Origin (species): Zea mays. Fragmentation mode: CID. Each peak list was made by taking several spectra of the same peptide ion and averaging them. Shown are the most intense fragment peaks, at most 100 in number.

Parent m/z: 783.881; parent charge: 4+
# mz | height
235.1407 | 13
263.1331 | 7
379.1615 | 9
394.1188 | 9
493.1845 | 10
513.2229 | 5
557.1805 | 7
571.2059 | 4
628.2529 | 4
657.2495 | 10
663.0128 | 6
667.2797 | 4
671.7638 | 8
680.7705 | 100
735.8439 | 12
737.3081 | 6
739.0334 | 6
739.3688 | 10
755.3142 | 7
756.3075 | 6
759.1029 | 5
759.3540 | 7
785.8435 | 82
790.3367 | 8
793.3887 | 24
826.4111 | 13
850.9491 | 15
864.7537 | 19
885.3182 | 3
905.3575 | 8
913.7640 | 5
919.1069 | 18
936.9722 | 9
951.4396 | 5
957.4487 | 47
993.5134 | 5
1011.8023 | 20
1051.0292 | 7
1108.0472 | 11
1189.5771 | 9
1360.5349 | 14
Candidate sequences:
1. VYDYDVYNDLGDPDKNPAHQRPVLGGSK | 0.90
Theoretical neutral mass: 3131.4948 Da
Intensity explained: 50%
Backbone bonds with an ion: 11 of 27
Fragment ions:
y(26)^3 957.4487
y(22)^3 793.3887
y(27)^3 1011.8023
y(24)^3 864.7537
y(25)^3 919.1069
y(16)^2 850.9491
a(2) 235.1407
y(23)^3 826.4111
y(21)^2 1108.0472
y(21)^3 M+1 739.3688
int. DYDV 493.1845
y(18)^2 936.9722
int. DYD 394.1188
y(22)^2 1189.5771
y(27)^4 M+1 759.3540
b(6) 755.3142
b(2) 263.1331
y(20)^2 1051.0292
int. YDYD 557.1805
b(6) M+1 756.3075
b(6)-H2O 737.3081
y(21)^3 739.0334
y(19)^2 993.5134
y(27)^4 759.1029